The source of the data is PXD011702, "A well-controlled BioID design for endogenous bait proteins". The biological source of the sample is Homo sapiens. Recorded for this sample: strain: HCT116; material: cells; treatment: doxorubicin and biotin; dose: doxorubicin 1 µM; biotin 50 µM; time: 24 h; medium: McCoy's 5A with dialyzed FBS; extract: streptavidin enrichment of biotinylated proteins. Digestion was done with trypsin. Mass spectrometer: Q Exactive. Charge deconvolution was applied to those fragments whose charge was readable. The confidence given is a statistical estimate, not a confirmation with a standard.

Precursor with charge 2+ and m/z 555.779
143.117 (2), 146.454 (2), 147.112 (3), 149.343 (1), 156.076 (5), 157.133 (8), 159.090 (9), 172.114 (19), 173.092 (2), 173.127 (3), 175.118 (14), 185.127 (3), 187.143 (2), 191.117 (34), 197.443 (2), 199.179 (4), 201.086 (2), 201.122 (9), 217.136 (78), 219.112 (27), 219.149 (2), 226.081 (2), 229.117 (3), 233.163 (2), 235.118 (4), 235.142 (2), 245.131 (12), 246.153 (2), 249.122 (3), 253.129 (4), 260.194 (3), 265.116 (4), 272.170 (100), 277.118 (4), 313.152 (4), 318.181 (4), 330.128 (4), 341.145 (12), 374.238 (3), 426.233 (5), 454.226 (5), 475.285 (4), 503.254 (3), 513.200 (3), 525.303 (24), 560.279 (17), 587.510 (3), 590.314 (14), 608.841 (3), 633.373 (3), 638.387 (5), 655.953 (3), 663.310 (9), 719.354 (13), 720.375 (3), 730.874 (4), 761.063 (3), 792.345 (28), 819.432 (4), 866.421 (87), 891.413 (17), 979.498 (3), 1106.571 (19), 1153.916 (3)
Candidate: MIFEDTNLK
Chance of being right: 0.99
Mods: none
Chemical formula: C49H79N11O16S
Explained intensity: 32%
Cleavages seen: 8 of 8
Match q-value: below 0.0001
Organism: Homo sapiens
Precursor neutral mass: 1109.543 Da
Cleavage: one end was not made by the enzyme
Ion assignments:
- 866.421: y_7
- 217.136: a_2
- 590.314: y_5
- 719.354: y_6
- 245.131: b_2
- 475.285: y_4
- 374.238: y_3
- 979.498: y_8
- 147.112: y_1
- 260.194: y_2